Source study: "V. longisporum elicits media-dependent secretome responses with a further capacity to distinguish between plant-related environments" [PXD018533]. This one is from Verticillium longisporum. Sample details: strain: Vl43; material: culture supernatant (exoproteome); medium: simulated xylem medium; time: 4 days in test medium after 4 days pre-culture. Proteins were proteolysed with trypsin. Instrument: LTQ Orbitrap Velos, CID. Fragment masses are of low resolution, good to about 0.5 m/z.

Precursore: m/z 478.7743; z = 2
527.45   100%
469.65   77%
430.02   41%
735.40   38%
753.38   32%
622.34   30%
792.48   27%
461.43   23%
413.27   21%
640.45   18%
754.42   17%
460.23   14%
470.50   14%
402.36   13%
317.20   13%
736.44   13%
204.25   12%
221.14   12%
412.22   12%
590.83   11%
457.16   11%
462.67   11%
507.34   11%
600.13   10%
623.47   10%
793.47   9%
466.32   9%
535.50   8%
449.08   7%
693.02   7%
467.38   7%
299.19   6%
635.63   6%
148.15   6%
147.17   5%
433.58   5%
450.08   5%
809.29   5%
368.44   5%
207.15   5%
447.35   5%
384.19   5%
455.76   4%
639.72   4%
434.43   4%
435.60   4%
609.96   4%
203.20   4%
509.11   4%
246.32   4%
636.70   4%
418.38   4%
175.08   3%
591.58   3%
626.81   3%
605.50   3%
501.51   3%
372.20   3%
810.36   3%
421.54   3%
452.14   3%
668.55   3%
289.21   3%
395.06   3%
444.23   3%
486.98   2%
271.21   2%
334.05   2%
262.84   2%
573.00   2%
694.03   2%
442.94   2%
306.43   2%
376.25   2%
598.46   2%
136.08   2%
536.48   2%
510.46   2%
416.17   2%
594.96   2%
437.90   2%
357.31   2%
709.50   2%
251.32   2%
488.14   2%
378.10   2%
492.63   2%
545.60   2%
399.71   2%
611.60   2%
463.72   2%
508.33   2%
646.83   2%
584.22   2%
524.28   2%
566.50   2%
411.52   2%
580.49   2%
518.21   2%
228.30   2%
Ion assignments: y5 (527.45), precursor-H2O²⁺ (469.65), b4 or y4 (430.02), b7-H2O (735.40), b7 (753.38), b6-H2O (622.34), b8-H2O (792.48), b4-NH3 or y4-NH3 (413.27), y6 or b6 (640.45), y3 or b3 (317.20), y2 (204.25), b6-H2O iso1 (623.47), b8-H2O iso1 (793.47), y1 (147.17), b2 (203.20), a2 (175.08), a3 (289.21)
Candidate: N(+0.98)SNIPLIGK - 0.98
Molecular formula: C42H73N11O14
Calculated mass: 955.5338 Da
Mass error: +0.2 ppm
Explained intensity: 52%
Cleavages seen: 4 of 8
Precursor neutral mass: 955.534 Da
Residues whose order the peaks leave open: N1-S2, N3-I4, P5-I7